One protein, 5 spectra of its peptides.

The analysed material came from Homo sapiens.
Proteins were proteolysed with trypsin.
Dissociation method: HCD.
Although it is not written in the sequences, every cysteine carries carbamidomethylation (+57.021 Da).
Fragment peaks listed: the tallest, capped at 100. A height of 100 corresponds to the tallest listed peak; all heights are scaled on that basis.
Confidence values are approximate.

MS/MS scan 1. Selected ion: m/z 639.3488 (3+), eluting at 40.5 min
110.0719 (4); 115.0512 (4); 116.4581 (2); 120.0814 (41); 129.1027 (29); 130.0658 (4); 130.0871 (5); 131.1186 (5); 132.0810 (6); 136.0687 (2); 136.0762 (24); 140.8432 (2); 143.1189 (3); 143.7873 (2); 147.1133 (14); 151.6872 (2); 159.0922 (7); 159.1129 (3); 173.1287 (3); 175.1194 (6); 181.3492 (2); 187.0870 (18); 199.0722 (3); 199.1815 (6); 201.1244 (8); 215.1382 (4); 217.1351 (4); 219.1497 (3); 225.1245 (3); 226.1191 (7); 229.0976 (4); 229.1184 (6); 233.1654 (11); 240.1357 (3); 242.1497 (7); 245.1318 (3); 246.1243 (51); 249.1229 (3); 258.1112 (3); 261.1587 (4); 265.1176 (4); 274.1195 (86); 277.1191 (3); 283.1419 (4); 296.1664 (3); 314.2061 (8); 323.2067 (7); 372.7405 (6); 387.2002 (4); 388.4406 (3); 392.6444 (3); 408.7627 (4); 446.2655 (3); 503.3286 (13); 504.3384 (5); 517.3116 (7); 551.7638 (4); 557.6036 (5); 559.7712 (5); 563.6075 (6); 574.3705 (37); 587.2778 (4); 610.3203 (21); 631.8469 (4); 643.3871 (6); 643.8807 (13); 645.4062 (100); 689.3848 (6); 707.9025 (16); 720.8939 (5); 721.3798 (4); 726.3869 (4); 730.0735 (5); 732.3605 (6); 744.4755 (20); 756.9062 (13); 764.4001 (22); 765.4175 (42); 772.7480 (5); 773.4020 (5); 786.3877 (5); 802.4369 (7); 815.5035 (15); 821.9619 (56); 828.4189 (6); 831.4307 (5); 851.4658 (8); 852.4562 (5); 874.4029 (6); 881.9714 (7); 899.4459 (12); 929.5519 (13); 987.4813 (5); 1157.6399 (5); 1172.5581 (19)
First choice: SWIN(deam)EKDINAVAASLRK
Probability: 99%
Fragment annotation: y1-H2O = 129.1027; y1-NH3 = 130.0871; y1 = 147.1133; imm(W) = 159.0922; int SL-CO = 173.1287; int SL = 201.1244; int IN(deam) = 229.1184; int AVA = 242.1497; a2 = 246.1243; b2 = 274.1195; y6-H2O^2 = 314.2061; y6^2 = 323.2067; y7^2 = 372.7405; b3 = 387.2002; y4 = 503.3286; y5 = 574.3705; y12^2 = 643.3871; y6 = 645.4062; y13^2 = 707.9025; y7 = 744.4755; y14-NH3^2 = 756.9062; y14^2 = 765.4175; y8 = 815.5035; y15^2 = 821.9619; b7 = 874.4029; y9 = 929.5519; b8 = 987.4813; b10 = 1172.5581

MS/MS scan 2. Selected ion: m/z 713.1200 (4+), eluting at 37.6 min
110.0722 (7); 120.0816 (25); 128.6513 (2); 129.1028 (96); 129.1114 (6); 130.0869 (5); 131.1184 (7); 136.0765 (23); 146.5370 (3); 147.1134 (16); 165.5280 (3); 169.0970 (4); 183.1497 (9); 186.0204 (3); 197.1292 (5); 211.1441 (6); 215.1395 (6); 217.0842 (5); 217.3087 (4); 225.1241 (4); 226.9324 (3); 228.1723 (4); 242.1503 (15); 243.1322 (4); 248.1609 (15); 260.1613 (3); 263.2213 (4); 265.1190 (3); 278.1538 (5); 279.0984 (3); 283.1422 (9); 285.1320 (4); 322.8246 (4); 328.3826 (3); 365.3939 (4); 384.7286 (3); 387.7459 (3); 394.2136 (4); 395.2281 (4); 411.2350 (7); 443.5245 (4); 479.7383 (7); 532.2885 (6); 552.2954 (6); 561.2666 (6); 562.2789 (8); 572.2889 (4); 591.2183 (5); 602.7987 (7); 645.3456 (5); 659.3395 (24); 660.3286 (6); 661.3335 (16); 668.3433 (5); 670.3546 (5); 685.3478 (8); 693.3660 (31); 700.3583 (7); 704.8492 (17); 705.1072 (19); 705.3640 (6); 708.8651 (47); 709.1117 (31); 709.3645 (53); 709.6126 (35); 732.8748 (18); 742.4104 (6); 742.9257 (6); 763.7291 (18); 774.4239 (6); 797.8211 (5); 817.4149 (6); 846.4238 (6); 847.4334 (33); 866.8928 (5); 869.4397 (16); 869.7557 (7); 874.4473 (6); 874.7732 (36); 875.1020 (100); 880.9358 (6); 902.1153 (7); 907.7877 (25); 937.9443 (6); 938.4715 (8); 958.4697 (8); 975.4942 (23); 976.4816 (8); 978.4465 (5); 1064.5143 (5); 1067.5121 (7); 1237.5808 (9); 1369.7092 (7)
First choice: KVSMDNRLMELFPANKQSVEHFTK
Probability: 99%
Fragment annotation: imm(H) = 110.0722; imm(F) = 120.0816; y1-H2O = 129.1028; y1-NH3 = 130.0869; y1 = 147.1134; b2-NH3 = 211.1441; b2 = 228.1723; y2 = 248.1609; int PAN = 283.1422; y3 = 395.2281; int PANK = 411.2350; y8-NH3^2 = 479.7383; y4 = 532.2885; y9^2 = 552.2954; b5 = 561.2666; b10^2 = 602.7987; b11^2 = 659.3395; y5 = 661.3335; b17^3 = 668.3433; y12^2 = 693.3660; p-NH3^4 = 708.8651; p-NH3^4 M+1 = 709.1117; p-NH3^4 M+2 = 709.3645; p-NH3^4 M+3 = 709.6126; b12^2 = 732.8748; y19^3 = 763.7291; y7 = 847.4334; y22^3 = 874.7732; y22^3 M+1 = 875.1020; y23^3 = 907.7877; y8-NH3 = 958.4697; y8 = 975.4942

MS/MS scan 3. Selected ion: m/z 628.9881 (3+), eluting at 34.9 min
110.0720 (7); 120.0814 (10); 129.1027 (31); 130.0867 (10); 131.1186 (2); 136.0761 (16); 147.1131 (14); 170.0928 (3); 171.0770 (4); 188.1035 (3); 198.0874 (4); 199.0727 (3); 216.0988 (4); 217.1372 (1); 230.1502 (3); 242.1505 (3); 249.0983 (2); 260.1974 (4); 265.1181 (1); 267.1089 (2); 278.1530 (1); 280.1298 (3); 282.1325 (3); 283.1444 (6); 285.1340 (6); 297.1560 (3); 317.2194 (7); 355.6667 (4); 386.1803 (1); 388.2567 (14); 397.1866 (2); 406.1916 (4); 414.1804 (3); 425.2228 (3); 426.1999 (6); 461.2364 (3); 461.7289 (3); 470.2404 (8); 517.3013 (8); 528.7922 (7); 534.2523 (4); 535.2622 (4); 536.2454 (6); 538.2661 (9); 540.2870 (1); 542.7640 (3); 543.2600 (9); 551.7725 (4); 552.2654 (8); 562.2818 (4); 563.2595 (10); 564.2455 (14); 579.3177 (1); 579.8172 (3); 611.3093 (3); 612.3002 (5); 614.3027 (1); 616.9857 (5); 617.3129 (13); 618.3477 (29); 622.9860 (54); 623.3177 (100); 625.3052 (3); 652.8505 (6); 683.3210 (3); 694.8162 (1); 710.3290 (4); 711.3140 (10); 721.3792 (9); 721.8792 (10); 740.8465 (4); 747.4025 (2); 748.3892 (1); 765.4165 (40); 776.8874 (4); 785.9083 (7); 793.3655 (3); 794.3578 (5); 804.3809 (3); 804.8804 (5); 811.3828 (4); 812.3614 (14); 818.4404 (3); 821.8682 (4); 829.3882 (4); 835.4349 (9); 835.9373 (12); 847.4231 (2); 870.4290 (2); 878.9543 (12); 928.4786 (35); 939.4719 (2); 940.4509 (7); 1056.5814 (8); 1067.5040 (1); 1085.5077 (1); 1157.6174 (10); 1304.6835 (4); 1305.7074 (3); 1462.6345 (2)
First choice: QSVEHFTKYFTEAGLK
Probability: 99%
Fragment annotation: imm(H) = 110.0720; imm(F) = 120.0814; y1-H2O = 129.1027; y1-NH3 = 130.0867; imm(Y) = 136.0761; y1 = 147.1131; a2 = 188.1035; b2-H2O = 198.0874; b2-NH3 = 199.0727; b2 = 216.0988; int TK = 230.1502; int AGL = 242.1505; int EH-H2O = 249.0983; y2 = 260.1974; int EH = 267.1089; b5-H2O^2 = 282.1325; int HF = 285.1340; b3-H2O = 297.1560; y3 = 317.2194; b6-H2O^2 = 355.6667; int HFT = 386.1803; y4 = 388.2567; b7-H2O^2 = 406.1916; int EHF = 414.1804; b4-H2O = 426.1999; b8-H2O^2 = 470.2404; y5 = 517.3013; y9^2 = 528.7922; int FTKY = 540.2870; b9-H2O^2 = 551.7725; b9-NH3^2 = 552.2654; b5-H2O = 563.2595; b5-NH3 = 564.2455; y10^2 = 579.3177; y6 = 618.3477; p-H2O^3 = 622.9860; p-NH3^3 = 623.3177; b10-H2O^2 = 625.3052; y11^2 = 652.8505; b6-H2O = 710.3290; b6-NH3 = 711.3140; y12^2 = 721.3792; y12^2 M+1 = 721.8792; b12-NH3^2 = 740.8465; y7-H2O = 747.4025; y7-NH3 = 748.3892; y7 = 765.4165; y13^2 = 785.9083; b14-H2O^2 = 804.3809; b14-NH3^2 = 804.8804; b7-H2O = 811.3828; b7-NH3 = 812.3614; b7 = 829.3882; y14^2 = 835.4349; y14^2 M+1 = 835.9373; y15^2 = 878.9543; y8 = 928.4786; b8-H2O = 939.4719; b8-NH3 = 940.4509; y9 = 1056.5814; y10 = 1157.6174; y11 = 1304.6835

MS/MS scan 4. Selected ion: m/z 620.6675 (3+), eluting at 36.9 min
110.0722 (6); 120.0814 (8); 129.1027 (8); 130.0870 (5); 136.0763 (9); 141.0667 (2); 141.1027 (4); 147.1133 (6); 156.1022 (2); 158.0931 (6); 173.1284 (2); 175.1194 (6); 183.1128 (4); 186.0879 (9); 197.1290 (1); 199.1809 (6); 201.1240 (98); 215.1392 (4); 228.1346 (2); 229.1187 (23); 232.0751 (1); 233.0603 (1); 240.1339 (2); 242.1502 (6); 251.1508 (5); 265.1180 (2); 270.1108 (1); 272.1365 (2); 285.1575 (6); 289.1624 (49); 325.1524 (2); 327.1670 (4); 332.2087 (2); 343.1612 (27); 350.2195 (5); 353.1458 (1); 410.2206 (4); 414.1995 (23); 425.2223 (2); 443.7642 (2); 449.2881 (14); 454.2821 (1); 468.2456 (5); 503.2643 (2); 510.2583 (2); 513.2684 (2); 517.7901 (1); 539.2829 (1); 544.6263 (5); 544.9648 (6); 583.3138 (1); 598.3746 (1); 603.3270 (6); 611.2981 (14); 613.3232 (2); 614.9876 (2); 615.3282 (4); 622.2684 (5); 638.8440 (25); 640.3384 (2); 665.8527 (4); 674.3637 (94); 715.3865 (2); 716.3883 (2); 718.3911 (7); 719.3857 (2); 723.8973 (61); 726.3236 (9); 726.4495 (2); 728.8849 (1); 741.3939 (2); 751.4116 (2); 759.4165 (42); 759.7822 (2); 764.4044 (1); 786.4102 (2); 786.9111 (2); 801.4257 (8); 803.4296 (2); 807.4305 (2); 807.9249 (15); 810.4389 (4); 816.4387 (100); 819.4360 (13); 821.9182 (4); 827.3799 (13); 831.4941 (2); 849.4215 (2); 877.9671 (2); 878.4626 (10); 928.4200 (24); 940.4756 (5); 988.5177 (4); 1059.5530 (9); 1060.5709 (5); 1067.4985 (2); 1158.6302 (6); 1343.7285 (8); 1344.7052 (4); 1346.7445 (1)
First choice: DINAVAASLRKVSMDNR
Probability: 99%
Fragment annotation: y1-NH3 = 158.0931; y1 = 175.1194; int NA = 186.0879; a2 = 201.1240; int IN = 228.1346; b2 = 229.1187; int AVA = 242.1502; y2-NH3 = 272.1365; int NAV = 285.1575; y2 = 289.1624; b3-H2O = 325.1524; b3 = 343.1612; b4 = 414.1995; y8^2 = 503.2643; b5 = 513.2684; y15^3 = 544.6263; y15^3 M+1 = 544.9648; y10^2 = 603.3270; p-NH3^3 = 614.9876; y5 = 622.2684; y11^2 = 638.8440; y12-NH3^2 = 665.8527; y12^2 = 674.3637; y13-NH3^2 = 715.3865; y13^2 = 723.8973; y14^2 = 759.4165; b15^2 = 786.4102; b15^2 M+1 = 786.9111; y15-H2O^2 = 807.4305; y15-NH3^2 = 807.9249; y15^2 = 816.4387; y7 = 849.4215

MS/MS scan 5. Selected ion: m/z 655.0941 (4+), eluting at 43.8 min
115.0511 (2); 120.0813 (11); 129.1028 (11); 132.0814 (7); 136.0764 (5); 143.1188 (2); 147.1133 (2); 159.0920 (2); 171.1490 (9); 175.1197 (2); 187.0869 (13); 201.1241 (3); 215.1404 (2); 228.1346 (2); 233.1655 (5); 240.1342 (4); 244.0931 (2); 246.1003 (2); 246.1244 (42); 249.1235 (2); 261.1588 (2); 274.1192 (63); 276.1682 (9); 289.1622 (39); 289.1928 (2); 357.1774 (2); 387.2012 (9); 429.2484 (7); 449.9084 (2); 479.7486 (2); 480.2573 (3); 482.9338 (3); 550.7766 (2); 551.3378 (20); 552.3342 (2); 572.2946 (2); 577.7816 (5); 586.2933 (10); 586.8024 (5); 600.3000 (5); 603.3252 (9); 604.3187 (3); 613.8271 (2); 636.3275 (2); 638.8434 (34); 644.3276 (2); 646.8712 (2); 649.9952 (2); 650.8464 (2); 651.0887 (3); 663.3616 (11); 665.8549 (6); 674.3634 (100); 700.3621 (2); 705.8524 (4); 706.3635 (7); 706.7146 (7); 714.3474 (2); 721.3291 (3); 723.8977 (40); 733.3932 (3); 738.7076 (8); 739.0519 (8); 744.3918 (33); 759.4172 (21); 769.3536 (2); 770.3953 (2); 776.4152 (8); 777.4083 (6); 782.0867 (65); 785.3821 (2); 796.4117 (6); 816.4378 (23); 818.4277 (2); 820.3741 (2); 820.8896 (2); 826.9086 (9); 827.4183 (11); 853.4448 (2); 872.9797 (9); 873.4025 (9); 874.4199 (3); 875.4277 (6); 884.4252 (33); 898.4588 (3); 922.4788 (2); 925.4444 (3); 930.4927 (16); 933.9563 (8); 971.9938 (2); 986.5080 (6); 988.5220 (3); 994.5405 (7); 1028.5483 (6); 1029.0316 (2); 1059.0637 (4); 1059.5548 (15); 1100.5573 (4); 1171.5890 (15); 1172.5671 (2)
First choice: SWINEKDINAVAASLRKVSMDNR
Probability: 99%
Fragment annotation: imm(W) = 159.0920; y1 = 175.1197; int SL = 201.1241; int IN = 228.1346; int NE = 244.0931; a2 = 246.1244; b2 = 274.1192; y2 = 289.1622; int INE = 357.1774; b3 = 387.2012; y12^3 = 449.9084; y13^3 = 482.9338; b9^2 = 550.7766; b10-NH3^2 = 577.7816; b10^2 = 586.2933; y10^2 = 603.3252; y11^2 = 638.8434; y18^3 = 663.3616; y12-NH3^2 = 665.8549; y12^2 = 674.3634; y6 = 721.3291; y13^2 = 723.8977; y20^3 = 744.3918; y14^2 = 759.4172; y21^3 = 782.0867; y15^2 = 816.4378; y16^2 = 872.9797; y17^2 = 930.4927; y18^2 = 994.5405; y19^2 = 1059.0637

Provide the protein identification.
eIF5-mimic protein 2 (BZW1, Q7L1Q6).

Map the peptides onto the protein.
SWINEKDINAVAASLRK (192-208), SWINEKDINAVAASLRKVSMDNR (192-214), DINAVAASLRKVSMDNR (198-214), KVSMDNRLMELFPANKQSVEHFTK (208-231), QSVEHFTKYFTEAGLK (224-239).

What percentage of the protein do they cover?
48 of 419 residues; coverage 11%.